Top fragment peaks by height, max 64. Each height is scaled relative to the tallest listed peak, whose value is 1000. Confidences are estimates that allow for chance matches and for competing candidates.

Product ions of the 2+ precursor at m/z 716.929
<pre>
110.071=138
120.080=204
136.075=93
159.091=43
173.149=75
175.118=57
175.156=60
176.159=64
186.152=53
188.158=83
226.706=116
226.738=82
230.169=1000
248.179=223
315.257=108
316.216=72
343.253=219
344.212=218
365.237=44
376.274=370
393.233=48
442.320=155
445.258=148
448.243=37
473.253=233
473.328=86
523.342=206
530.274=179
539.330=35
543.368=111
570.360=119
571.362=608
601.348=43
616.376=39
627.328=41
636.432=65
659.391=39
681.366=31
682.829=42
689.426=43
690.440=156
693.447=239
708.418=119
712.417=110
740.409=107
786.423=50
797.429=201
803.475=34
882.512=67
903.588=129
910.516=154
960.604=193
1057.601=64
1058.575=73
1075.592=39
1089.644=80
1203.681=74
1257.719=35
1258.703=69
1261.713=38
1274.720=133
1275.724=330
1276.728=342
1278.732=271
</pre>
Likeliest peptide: (+229.16)-NEGPLGLFK(+229.16)
Confidence in the match: very strong, 99%
PTMs: a TMT 6/10/11-plex tag on the N-terminus and a TMT 6/10/11-plex tag on K9
Formula: C61[13C]8H111N13[15N]2O17
Explained intensity: 47%
Backbone bonds with an ion: 8 of 8
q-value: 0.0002
Neutral mass: 1431.843 Da
Residues whose order the peaks leave open: none
Identified fragments: 120.080 is Imm-F | 230.169 is tag ion | 316.216 is a1 | 344.212 is b1 | 376.274 is y1 | 445.258 is a2 | 473.253 is b2 | 523.342 is y2 | 530.274 is b3 | 627.328 is b4 | 636.432 is y3 | 693.447 is y4 | 708.418 is precursor-NH3 2+ | 712.417 is a5 | 740.409 is b5 | 797.429 is b6 | 882.512 is a7 | 903.588 is y6 | 910.516 is b7 | 960.604 is y7 | 1089.644 is y8

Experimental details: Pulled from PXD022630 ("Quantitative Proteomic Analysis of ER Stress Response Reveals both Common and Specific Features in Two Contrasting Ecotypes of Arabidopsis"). Derived from Arabidopsis thaliana. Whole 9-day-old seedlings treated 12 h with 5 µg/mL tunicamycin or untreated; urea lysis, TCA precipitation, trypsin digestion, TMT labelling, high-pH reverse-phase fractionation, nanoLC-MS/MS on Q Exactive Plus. The sample: material: whole seedlings. Proteins were proteolysed with trypsin. Peptide fragmentation: HCD.